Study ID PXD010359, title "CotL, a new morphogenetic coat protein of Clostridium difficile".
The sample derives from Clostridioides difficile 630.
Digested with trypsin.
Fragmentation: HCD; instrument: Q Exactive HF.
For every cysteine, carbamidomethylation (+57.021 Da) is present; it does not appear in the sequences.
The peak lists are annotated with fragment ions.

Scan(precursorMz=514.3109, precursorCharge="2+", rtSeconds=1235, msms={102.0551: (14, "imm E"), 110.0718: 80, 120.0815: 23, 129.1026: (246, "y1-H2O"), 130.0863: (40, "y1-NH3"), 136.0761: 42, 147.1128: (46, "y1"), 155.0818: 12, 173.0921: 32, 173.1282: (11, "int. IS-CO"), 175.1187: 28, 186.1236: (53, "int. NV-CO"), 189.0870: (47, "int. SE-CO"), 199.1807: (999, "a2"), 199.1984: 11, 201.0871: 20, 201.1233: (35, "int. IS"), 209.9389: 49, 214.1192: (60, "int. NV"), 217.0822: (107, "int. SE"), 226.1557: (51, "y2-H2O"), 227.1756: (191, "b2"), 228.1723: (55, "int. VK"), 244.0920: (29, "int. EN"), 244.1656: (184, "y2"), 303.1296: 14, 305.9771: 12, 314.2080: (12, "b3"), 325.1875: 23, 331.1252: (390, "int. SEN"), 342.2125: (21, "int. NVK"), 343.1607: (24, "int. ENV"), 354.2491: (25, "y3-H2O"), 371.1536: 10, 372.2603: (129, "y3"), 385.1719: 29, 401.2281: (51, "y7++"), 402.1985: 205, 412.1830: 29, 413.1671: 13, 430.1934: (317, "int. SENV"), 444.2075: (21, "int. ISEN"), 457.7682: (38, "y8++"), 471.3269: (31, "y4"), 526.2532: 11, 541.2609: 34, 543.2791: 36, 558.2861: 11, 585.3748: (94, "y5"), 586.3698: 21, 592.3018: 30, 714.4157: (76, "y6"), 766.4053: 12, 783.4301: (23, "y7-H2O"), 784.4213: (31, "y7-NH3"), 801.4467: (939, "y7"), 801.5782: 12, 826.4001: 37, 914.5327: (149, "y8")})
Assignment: IISENVKPK
Assignment confidence: very high
Formula: C46H82N12O14; Precursor mass error: -0.1 ppm; Cleavages seen: 8 of 8; Protein's organism: Clostridioides difficile; Order not shown by the fragments: none